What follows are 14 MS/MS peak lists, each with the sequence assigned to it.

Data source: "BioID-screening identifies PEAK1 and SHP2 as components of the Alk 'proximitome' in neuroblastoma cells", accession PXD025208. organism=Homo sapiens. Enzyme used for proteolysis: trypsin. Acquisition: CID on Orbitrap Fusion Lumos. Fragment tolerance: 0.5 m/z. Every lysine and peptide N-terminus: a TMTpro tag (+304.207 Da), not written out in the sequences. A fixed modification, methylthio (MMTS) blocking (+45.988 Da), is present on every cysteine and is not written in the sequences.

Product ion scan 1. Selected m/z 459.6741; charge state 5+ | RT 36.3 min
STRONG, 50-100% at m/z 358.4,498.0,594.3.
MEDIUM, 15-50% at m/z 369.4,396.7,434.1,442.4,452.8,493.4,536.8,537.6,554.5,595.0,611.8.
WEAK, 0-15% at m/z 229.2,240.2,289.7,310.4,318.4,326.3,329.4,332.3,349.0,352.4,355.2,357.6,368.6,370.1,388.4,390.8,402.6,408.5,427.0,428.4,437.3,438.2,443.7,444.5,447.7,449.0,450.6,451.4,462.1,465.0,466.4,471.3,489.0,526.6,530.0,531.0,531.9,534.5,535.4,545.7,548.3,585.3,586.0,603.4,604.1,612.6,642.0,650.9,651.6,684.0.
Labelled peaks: 465.0 = y(5)^2; 493.4 = y(6)^2; 536.8 = y(7)^2; 358.4 = y(7)^3; 594.3 = y(8)^2; 650.9 = y(9)^2; 369.4 = b(1)^2; 434.1 = b(2)^2; 498.0 = b(3)^2; 554.5 = b(4)^2; 611.8 = b(5)^2; 585.3 = y(8)-H2O^2; 396.7 = y(8)^3 or y(4)^2
Proposed sequence: KEQLDSGHRPSK (0.99)
Formula: C81[13C]21H171N23[15N]6O29 | Calculated monoisotopic mass: 2293.3324 Da | Error: +0.7 ppm | Share of listed intensity explained: 62% | Residues the ladder does not order: H8-K12

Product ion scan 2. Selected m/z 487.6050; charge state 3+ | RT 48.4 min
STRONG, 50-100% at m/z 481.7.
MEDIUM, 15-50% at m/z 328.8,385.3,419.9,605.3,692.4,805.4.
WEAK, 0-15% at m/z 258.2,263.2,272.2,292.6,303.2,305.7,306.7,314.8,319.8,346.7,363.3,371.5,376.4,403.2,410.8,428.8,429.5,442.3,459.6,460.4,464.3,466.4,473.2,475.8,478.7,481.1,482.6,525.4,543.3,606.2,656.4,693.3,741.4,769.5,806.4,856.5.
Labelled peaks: 605.3 = y(4); 303.2 = y(4)^2; 692.4 = y(5); 346.7 = y(5)^2; 805.4 = y(6); 403.2 = y(6)^2; 442.3 = b(1); 543.3 = b(2); 272.2 = b(2)^2; 656.4 = b(3); 328.8 = b(3)^2; 769.5 = b(4); 385.3 = b(4)^2; 856.5 = b(5); 428.8 = b(5)^2; 525.4 = b(2)-H2O; 319.8 = b(3)-H2O^2; 376.4 = b(4)-H2O^2; 419.9 = b(5)-H2O^2; 481.7 = p-H2O^3; 606.2 = y(4) 13C; 693.3 = y(5) 13C; 806.4 = y(6) 13C
Proposed sequence: HTILSPWM[Oxidation]R (0.95)
Formula: C60[13C]7H106N16[15N]2O16S | Calculated monoisotopic mass: 1459.7930 Da | Error: +0.1 ppm | Share of listed intensity explained: 79% | Residues the ladder does not order: P6-R9

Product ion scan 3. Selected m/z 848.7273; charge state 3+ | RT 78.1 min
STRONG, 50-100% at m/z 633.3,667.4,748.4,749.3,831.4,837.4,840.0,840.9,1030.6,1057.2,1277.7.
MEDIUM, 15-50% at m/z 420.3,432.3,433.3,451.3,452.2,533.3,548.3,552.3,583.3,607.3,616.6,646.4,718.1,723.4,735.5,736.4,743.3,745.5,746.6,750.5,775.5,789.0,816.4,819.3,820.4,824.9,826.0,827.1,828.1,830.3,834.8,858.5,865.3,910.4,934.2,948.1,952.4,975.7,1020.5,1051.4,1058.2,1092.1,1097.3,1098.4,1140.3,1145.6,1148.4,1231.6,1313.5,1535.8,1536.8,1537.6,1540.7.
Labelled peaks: 432.3 = y(4); 633.3 = y(6); 746.6 = y(7); 1097.3 = y(10); 1313.5 = y(12); 743.3 = y(14)^2; 748.4 = b(3); 1231.6 = b(8); 1057.2 = b(16)^2; 816.4 = y(8)-NH3; 749.3 = b(3) 13C
Proposed sequence: QWEVPDTASECDSLNSSIGR (0.90)
Formula: C99[13C]7H167N27[15N]2O39S2 | Calculated monoisotopic mass: 2543.1593 Da | Error: +0.3 ppm | Share of listed intensity explained: 20% | Residues the ladder does not order: Q1-E3, V4-D6, T7-A8, S9-E10, C11-S13, N15-S16, S17-R20

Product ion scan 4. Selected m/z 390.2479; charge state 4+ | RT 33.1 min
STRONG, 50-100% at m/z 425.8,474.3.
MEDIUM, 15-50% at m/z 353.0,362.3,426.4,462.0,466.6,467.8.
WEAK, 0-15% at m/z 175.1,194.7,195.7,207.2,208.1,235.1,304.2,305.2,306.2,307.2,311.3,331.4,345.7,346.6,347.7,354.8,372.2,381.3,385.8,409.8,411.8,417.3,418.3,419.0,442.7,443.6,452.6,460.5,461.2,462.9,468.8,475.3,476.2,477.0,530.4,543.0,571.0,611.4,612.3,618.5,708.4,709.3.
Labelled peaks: 175.1 = y(1); 304.2 = y(2); 417.3 = y(3); 611.4 = y(5); 708.4 = y(6); 354.8 = y(6)^2; 571.0 = y(7)^2; 425.8 = b(2)^2; 543.0 = b(4)^2; 362.3 = b(4)^3; 462.0 = b(7)^3; 381.3 = b(5)^3 or y(7)^3; 474.3 = y(4) or b(3)^2; 612.3 = y(5) 13C; 709.3 = y(6) 13C
Proposed sequence: LKPHGLER (0.99)
Formula: C58[13C]14H122N16[15N]4O17 | Calculated monoisotopic mass: 1556.9648 Da | Error: -1.5 ppm | Share of listed intensity explained: 53% | Residues the ladder does not order: none

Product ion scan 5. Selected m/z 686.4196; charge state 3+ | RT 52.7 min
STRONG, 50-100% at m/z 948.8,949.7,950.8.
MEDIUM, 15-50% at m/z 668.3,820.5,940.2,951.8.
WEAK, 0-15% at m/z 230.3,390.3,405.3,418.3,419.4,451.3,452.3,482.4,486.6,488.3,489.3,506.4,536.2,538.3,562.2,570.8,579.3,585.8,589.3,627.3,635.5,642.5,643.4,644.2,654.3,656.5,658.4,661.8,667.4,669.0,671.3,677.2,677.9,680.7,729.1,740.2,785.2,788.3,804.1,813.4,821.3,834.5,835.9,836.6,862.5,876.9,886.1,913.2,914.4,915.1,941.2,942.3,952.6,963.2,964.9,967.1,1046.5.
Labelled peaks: 451.3 = y(1); 579.3 = y(2); 506.4 = y(3)^2; 635.5 = y(5)^2; 785.2 = y(8)^2; 820.5 = y(9)^2; 418.3 = b(1); 788.3 = b(5); 1046.5 = b(7); 804.1 = b(9)^2; 390.3 = a(1); 452.3 = y(1) 13C
Proposed sequence: IAGLEEEKQK (0.90)
Formula: C73[13C]21H160N16[15N]6O27 | Calculated monoisotopic mass: 2056.2350 Da | Error: +1.0 ppm | Share of listed intensity explained: 16% | Residues the ladder does not order: G3-E5

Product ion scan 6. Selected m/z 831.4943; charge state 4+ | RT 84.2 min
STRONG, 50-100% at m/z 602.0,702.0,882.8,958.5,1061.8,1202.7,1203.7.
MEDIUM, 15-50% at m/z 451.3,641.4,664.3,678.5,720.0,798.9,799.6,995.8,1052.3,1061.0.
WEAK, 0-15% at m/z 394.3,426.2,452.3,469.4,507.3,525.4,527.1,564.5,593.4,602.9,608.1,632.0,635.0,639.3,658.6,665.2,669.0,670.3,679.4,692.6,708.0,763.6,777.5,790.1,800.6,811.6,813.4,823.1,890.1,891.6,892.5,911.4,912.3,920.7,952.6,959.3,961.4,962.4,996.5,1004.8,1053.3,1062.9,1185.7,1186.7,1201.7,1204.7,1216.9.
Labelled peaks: 451.3 = y(1); 564.5 = y(2); 678.5 = y(3); 777.5 = y(4); 891.6 = y(5); 1202.7 = y(8); 602.0 = y(8)^2; 702.0 = y(10)^2; 469.4 = b(3)^2; 635.0 = b(6)^2; 720.0 = b(8)^2; 763.6 = b(9)^2; 798.9 = b(10)^2; 911.4 = b(12)^2; 961.4 = b(13)^2; 1004.8 = b(14)^2; 1061.0 = b(15)^2; 1216.9 = b(18)^2; 1185.7 = y(8)-NH3; 920.7 = b(3)-NH3; 995.8 = b(14)-H2O^2; 1052.3 = b(15)-H2O^2; 452.3 = y(1) 13C; 679.4 = y(3) 13C; 892.5 = y(5) 13C; 1186.7 = y(8)-NH3 13C; 1203.7 = y(8) 13C
Proposed sequence: VKTPSFGISAPQVSIPDVNVNLK (0.99)
Formula: C133[13C]21H255N31[15N]6O42 | Calculated monoisotopic mass: 3321.9482 Da | Error: -0.0 ppm | Share of listed intensity explained: 55% | Residues the ladder does not order: V1-T3, P4-F6, G7-I8, P11-Q12, P16-V18

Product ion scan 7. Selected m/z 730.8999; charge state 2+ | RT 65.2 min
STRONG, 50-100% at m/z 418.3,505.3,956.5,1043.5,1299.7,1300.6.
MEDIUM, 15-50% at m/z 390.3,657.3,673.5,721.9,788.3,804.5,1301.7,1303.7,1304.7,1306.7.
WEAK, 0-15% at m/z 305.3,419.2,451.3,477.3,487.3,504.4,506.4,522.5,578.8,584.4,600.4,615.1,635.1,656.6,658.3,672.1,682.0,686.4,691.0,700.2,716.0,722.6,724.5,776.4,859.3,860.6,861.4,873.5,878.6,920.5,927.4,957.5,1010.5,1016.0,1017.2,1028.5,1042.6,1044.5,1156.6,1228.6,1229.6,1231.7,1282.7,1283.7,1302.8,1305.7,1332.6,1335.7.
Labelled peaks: 451.3 = y(1); 600.4 = y(2); 657.3 = y(3); 788.3 = y(4); 859.3 = y(5); 956.5 = y(6); 1043.5 = y(7); 418.3 = b(1); 505.3 = b(2); 673.5 = b(4); 804.5 = b(5); 861.4 = b(6); 1010.5 = b(7); 487.3 = b(2)-H2O; 584.4 = b(3)-H2O; 390.3 = a(1); 477.3 = a(2); 776.4 = a(5); 721.9 = p-H2O^2; 419.2 = b(1) 13C; 506.4 = b(2) 13C; 658.3 = y(3) 13C; 957.5 = y(6) 13C; 1044.5 = y(7) 13C
Proposed sequence: LSPAMGCK (0.99)
Formula: C50[13C]14H111N11[15N]4O16S3 | Calculated monoisotopic mass: 1459.7846 Da | Error: +0.4 ppm | Share of listed intensity explained: 58% | Residues the ladder does not order: none

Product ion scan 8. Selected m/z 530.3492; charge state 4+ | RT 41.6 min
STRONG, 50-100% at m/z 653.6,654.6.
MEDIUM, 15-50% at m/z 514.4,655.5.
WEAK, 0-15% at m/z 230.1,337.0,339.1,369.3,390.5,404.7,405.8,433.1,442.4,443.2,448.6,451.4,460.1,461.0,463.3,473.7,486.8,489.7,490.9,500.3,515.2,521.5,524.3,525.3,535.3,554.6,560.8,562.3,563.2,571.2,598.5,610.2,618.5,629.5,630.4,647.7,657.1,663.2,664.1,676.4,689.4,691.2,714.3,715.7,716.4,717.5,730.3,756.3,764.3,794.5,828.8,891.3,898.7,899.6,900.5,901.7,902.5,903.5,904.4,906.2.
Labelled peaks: 451.4 = y(1); 442.4 = y(2)^2; 535.3 = y(4)^2; 369.3 = b(1)^2
Proposed sequence: KAGLAADKK (0.90)
Formula: C71[13C]28H172N16[15N]8O24 | Calculated monoisotopic mass: 2117.3678 Da | Error: -0.1 ppm | Share of listed intensity explained: 6% | Residues the ladder does not order: A2-A5, A6-D7

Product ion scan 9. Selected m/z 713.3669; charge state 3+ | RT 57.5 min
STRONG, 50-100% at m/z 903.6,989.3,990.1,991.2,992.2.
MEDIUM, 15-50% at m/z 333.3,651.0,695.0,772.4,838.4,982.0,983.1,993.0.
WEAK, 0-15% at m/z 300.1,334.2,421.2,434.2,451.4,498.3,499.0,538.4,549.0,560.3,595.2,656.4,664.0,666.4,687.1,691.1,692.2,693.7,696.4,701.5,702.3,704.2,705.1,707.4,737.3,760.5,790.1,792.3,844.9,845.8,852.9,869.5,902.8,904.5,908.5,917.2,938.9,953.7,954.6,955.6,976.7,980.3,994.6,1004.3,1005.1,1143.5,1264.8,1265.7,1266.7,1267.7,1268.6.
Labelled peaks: 333.3 = y(3); 666.4 = y(6); 838.4 = y(8); 994.6 = y(10); 1143.5 = y(11); 852.9 = y(13)^2; 434.2 = b(1); 651.0 = b(6)^2; 701.5 = b(7)^2; 772.4 = b(9)^2; 903.6 = b(11)^2; 938.9 = b(12)^2
Proposed sequence: EKECGVTAAFDASR (0.99)
Formula: C78[13C]14H150N20[15N]4O29S2 | Calculated monoisotopic mass: 2137.0793 Da | Error: -0.2 ppm | Share of listed intensity explained: 26% | Residues the ladder does not order: K2-E3, G5-V6, F10-D11, S13-R14

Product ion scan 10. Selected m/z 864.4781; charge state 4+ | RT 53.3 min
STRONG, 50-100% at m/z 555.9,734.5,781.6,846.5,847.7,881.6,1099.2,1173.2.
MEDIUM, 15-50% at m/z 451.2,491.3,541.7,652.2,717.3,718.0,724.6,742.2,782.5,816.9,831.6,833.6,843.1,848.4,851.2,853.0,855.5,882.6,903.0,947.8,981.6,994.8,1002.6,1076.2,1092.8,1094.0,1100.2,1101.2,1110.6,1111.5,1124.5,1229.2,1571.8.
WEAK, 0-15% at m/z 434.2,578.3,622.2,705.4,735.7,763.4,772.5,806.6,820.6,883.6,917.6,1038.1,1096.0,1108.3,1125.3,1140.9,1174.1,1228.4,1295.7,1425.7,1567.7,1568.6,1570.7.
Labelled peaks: 451.2 = y(1); 1140.9 = y(4); 734.5 = y(7)^2; 847.7 = y(9)^2; 947.8 = y(11)^2; 1076.2 = y(13)^2; 1124.5 = y(14)^2; 1173.2 = y(15)^2; 1295.7 = y(17)^2; 981.6 = b(3); 491.3 = b(3)^2; 1110.6 = b(4); 555.9 = b(4)^2; 781.6 = b(8)^2; 816.9 = b(9)^2; 881.6 = b(10)^2; 994.8 = b(12)^2; 1094.0 = b(14)^2; 434.2 = y(1)-NH3 or b(2)^2; 1002.6 = y(12)-H2O^2 or b(18)^3; 1111.5 = b(4) 13C
Proposed sequence: KEDEPPEQAEPEPTEAWKK (0.99)
Formula: C130[13C]28H248N28[15N]8O48 | Calculated monoisotopic mass: 3453.8774 Da | Error: +1.7 ppm | Share of listed intensity explained: 47% | Residues the ladder does not order: K1-E2, E7-Q8, P11-E12, P13-T14, A16-K18

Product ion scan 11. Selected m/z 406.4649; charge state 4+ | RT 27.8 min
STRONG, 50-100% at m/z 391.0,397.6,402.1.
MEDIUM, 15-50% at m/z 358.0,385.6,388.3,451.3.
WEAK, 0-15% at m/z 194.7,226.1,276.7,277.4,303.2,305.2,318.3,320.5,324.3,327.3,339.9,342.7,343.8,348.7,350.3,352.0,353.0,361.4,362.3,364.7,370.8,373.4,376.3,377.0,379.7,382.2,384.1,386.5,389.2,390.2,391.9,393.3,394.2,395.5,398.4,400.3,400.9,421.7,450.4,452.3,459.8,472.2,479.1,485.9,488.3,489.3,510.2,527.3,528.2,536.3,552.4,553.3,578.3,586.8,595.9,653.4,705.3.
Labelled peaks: 451.3 = y(1); 552.4 = y(2); 705.3 = b(3); 421.7 = b(4)^2; 485.9 = b(5)^2; 536.3 = b(6)^2; 358.0 = b(6)^3; 586.8 = b(7)^2; 382.2 = y(4)-H2O^2; 391.0 = y(4)^2 or y(7)^3; 402.1 = p-H2O^4; 452.3 = y(1) 13C; 553.3 = y(2) 13C
Proposed sequence: CNHHQTTK (0.99)
Formula: C55[13C]14H113N17[15N]4O19S2 | Calculated monoisotopic mass: 1621.8314 Da | Error: -0.6 ppm | Share of listed intensity explained: 46% | Residues the ladder does not order: C1-H3

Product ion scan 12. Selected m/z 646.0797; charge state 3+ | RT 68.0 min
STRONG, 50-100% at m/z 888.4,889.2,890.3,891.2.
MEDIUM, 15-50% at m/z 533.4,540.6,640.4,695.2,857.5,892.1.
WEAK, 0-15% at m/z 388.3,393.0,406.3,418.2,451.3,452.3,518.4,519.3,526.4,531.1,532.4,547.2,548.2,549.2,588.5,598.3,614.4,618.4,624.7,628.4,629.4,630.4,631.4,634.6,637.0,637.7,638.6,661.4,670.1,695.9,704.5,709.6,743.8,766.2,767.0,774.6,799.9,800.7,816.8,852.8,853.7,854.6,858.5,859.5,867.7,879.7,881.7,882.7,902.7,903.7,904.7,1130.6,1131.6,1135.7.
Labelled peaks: 451.3 = y(3); 548.2 = y(4); 661.4 = y(5); 857.5 = y(7); 709.6 = y(9)^2; 766.2 = y(10)^2; 406.3 = b(1); 540.6 = b(4)^2; 638.6 = b(6)^2; 695.2 = b(7)^2; 881.7 = b(10)^2; 640.4 = p-H2O^3; 549.2 = y(4) 13C
Proposed sequence: TLQKPVLPLYR (0.99)
Formula: C79[13C]14H156N18[15N]4O21 | Calculated monoisotopic mass: 1935.2166 Da | Error: +0.3 ppm | Share of listed intensity explained: 21% | Residues the ladder does not order: Q3-K4, P5-V6, L9-Y10

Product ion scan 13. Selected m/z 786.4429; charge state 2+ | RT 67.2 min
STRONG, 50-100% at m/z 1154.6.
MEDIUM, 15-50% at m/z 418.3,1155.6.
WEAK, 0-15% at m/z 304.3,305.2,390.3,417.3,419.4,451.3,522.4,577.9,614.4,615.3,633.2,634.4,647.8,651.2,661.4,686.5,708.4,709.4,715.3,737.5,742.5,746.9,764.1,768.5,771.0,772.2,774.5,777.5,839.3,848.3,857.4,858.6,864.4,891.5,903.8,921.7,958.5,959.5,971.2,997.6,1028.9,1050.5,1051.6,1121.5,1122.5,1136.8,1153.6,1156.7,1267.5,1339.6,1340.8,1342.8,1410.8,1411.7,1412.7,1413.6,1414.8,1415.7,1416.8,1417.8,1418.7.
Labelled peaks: 451.3 = y(1); 522.4 = y(2); 708.4 = y(4); 857.4 = y(5); 958.5 = y(6); 1154.6 = y(8); 577.9 = y(8)^2; 418.3 = b(1); 614.4 = b(3); 715.3 = b(4); 864.4 = b(5); 921.7 = b(6); 1050.5 = b(7); 1121.5 = b(8); 634.4 = y(3)-NH3; 839.3 = y(5)-H2O; 390.3 = a(1); 777.5 = p-H2O^2; 419.4 = b(1) 13C; 615.3 = b(3) 13C; 709.4 = y(4) 13C; 858.6 = y(5) 13C; 959.5 = y(6) 13C; 1051.6 = b(7) 13C; 1122.5 = b(8) 13C; 1155.6 = y(8) 13C
Proposed sequence: LPVTCGEAK (0.99)
Formula: C56[13C]14H120N12[15N]4O19S2 | Calculated monoisotopic mass: 1570.8708 Da | Error: +0.3 ppm | Share of listed intensity explained: 71% | Residues the ladder does not order: P2-V3

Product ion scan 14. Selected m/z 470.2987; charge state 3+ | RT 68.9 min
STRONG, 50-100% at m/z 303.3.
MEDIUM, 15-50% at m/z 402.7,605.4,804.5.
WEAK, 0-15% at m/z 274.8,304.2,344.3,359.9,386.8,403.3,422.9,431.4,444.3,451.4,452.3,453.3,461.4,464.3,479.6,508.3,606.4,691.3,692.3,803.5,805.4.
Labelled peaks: 451.4 = y(1); 508.3 = y(2); 605.4 = y(3); 303.3 = y(3)^2; 359.9 = y(4)^2; 691.3 = b(3); 804.5 = b(4); 402.7 = b(4)^2; 464.3 = p-H2O^3; 452.3 = y(1) 13C; 606.4 = y(3) 13C; 692.3 = b(3) 13C; 805.4 = b(4) 13C
Proposed sequence: TVWLPGK (0.99)
Formula: C55[13C]14H111N11[15N]4O15 | Calculated monoisotopic mass: 1407.8735 Da | Error: +0.5 ppm | Share of listed intensity explained: 91% | Residues the ladder does not order: T1-W3